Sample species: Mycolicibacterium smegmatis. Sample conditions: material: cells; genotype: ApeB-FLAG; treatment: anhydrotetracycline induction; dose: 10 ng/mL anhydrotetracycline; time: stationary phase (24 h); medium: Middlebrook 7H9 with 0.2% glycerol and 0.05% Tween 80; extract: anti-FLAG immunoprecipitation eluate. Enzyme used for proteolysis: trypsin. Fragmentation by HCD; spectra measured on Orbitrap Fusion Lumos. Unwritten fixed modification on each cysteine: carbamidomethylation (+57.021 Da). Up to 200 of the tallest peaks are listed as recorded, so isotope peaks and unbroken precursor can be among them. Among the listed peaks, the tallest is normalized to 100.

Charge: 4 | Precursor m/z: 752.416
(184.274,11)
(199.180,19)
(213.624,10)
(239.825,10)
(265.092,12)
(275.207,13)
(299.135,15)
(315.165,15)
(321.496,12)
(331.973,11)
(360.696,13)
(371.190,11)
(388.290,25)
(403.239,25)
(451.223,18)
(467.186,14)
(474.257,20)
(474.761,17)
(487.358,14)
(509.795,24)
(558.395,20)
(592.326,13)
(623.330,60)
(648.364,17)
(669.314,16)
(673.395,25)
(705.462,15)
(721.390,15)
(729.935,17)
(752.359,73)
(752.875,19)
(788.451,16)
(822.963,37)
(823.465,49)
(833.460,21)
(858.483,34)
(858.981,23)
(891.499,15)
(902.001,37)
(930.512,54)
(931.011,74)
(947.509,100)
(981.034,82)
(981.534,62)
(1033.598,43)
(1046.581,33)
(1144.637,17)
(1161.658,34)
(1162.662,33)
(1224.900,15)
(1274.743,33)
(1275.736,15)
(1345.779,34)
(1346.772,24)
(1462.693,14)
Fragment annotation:
275.207: y2
388.290: y3
487.358: y4
558.395: y5
705.462: y6
1033.598: y9
1161.658: y10
1274.743: y11
1345.779: y12
673.395: y12²⁺
729.935: y13²⁺
822.963: y15²⁺
858.483: y16²⁺
902.001: y17²⁺
930.512: y18²⁺
981.034: y19²⁺
623.330: b5
360.696: b6²⁺
833.460: b7
947.509: b9
474.257: b9²⁺
1046.581: b10
1144.637: y10-NH3
199.180: a2
315.165: GGVT internal
371.190: AADI internal
474.761: b9²⁺ iso1
823.465: y15²⁺ iso1
858.981: y16²⁺ iso1
931.011: y18²⁺ iso1
981.534: y19²⁺ iso1
1162.662: y10 iso1
1275.736: y11 iso1
1346.772: y12 iso1
Leading candidate: ILMHQPLGGVTGSAADIAIQAEQFAVIKK
Probability correct: 99%
Chemical formula: C135H224N36O39S
Theoretical neutral mass: 3005.6372 Da
Intensity explained: 75%
Backbone bonds with an ion: 19 of 28
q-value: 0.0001
Precursor neutral mass: 3005.635 Da
Residues whose order the peaks leave open: I1-Q5, A15-D16, A21-Q23